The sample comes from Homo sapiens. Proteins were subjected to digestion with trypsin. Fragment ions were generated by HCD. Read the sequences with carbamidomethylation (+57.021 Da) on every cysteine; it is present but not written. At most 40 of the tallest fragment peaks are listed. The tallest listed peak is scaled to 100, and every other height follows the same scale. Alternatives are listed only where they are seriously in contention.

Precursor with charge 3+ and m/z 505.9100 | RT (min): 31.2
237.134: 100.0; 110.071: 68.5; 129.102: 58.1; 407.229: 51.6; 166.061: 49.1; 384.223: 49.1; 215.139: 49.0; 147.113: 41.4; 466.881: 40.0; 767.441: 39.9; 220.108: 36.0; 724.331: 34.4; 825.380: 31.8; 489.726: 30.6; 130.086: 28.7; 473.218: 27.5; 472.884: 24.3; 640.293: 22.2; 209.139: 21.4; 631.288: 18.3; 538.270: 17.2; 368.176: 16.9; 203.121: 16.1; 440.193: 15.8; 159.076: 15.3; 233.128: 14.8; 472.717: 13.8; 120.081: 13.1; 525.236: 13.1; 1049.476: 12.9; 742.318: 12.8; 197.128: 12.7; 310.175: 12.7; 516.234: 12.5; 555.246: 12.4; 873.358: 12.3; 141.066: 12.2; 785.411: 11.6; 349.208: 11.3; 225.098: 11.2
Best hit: VHMVSHTGEMPYK, probability 99%
Mods: none
Chemical formula: C66H102N18O19S2
Precursor error: +4.7 ppm
Bond coverage: 10 of 12
Organism: Homo sapiens
Precursor neutral mass: 1514.708 Da
Order taken from the database: S5-H6, G8-E9
Annotated peaks:
237.134: 100.0 [b2]; 110.071: 68.5 [immonium H]; 129.102: 58.1 [y1-H2O]; 407.229: 51.6 [y3]; 166.061: 49.1 [unknown]; 384.223: 49.1 [unknown]; 215.139: 49.0 [unknown]; 147.113: 41.4 [y1]; 466.881: 40.0 [unknown]; 767.441: 39.9 [unknown]; 220.108: 36.0 [unknown]; 724.331: 34.4 [y6]; 825.380: 31.8 [y7]; 489.726: 30.6 [b9++]; 130.086: 28.7 [y1-NH3]; 473.218: 27.5 [y12+++ iso1]; 472.884: 24.3 [y12+++]; 640.293: 22.2 [y11++]; 209.139: 21.4 [a2]; 631.288: 18.3 [y11-H2O++]; 538.270: 17.2 [y4]; 368.176: 16.9 [b3]; 203.121: 16.1 [unknown]; 440.193: 15.8 [unknown]; 159.076: 15.3 [internal TG]; 233.128: 14.8 [unknown]; 472.717: 13.8 [y8-H2O++]; 120.081: 13.1 [unknown]; 525.236: 13.1 [y9++]; 1049.476: 12.9 [y9]; 742.318: 12.8 [unknown]; 197.128: 12.7 [unknown]; 310.175: 12.7 [y2]; 516.234: 12.5 [y9-H2O++]; 555.246: 12.4 [b10++]; 873.358: 12.3 [unknown]; 141.066: 12.2 [internal TG-H2O]; 785.411: 11.6 [unknown]; 349.208: 11.3 [unknown]; 225.098: 11.2 [internal SH]